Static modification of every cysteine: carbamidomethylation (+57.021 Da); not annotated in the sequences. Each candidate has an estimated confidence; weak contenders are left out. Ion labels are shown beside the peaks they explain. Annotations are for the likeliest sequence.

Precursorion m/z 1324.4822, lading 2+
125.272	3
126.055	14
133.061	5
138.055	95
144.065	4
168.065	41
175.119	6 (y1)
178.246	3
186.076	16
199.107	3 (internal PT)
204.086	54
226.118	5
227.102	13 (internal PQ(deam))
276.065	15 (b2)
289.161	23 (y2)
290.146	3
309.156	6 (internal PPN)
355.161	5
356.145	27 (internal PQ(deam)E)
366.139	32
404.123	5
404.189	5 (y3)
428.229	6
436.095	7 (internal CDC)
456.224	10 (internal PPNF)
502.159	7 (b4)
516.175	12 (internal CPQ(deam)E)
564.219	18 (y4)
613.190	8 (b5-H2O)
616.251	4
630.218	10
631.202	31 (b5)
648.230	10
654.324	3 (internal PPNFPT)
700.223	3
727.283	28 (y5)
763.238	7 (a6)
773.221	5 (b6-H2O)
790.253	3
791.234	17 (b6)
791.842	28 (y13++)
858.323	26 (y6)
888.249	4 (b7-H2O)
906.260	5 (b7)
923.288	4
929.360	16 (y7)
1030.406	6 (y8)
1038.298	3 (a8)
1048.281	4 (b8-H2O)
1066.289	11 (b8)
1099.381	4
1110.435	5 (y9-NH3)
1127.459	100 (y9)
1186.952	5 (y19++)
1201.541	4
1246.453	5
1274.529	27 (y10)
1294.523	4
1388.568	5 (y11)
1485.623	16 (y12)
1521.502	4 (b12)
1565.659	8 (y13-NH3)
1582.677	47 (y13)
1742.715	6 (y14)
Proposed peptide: DCPQ(deam)ECDCPPNFPTAMYCDNR
Reliability: 0.98
Intensity explained: 63% | Backbone bonds with an ion: 18 of 20 | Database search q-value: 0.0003 | Taxon: Homo sapiens | Measured neutral mass: 2646.950 Da

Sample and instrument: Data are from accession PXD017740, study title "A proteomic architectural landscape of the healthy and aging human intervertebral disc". The sample material stems from Homo sapiens. Sample details: material: intervertebral disc; extract: 4M guanidine hydrochloride extract, tryptic peptides; fraction: high pH reversed-phase fraction 2. Proteolysis: trypsin. Data were collected with HCD fragmentation on Orbitrap Fusion Lumos.